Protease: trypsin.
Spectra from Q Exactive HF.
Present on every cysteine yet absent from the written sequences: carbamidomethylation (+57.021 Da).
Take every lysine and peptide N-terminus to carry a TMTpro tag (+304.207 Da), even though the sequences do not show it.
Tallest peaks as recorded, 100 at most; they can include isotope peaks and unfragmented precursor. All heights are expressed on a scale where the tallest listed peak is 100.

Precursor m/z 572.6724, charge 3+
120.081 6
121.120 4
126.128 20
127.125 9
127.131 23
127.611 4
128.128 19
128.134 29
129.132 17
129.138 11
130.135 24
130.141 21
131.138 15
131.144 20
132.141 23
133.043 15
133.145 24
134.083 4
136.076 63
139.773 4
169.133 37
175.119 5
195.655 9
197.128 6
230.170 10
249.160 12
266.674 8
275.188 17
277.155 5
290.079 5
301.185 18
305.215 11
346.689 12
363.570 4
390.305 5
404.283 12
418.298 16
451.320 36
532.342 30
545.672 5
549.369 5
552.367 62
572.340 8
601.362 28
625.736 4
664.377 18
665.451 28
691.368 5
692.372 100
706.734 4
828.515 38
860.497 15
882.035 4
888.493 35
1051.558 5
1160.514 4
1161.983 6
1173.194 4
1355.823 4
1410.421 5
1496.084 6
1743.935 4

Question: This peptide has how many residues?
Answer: Length: 9 residues.

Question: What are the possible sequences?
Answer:
1. INCPVYITK, 99%

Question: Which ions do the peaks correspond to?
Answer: y1 = 451.320, y2 = 552.367, y3 = 665.451, y4 = 828.515, b1 = 418.298, b2 = 532.342, b3 = 692.372, b5 = 888.493, b6 = 1051.558, a1 = 390.305, a3 = 664.377, a5 = 860.497, int. PV-CO = 169.133, int. PV = 197.128, int. YI-CO = 249.160, int. YI = 277.155, imm(C(cam)) = 133.043, imm(Y) = 136.076, cleaved tag = 305.215, tag reporter = 126.128, tag reporter = 127.125, tag reporter = 127.131, tag reporter = 128.128, tag reporter = 128.134, tag reporter = 129.132, tag reporter = 129.138, tag reporter = 130.135, tag reporter = 130.141, tag reporter = 131.138, tag reporter = 131.144, tag reporter = 132.141, tag reporter = 133.145

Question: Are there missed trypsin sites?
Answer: Missed sites: 0.

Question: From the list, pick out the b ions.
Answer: b1, b2, b3, b5 and b6.

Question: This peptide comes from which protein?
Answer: Dihydropyrimidinase-related protein 1 (Crmp1, Q62950), residues 246 to 254.

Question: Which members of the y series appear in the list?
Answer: y1, y2, y3 and y4.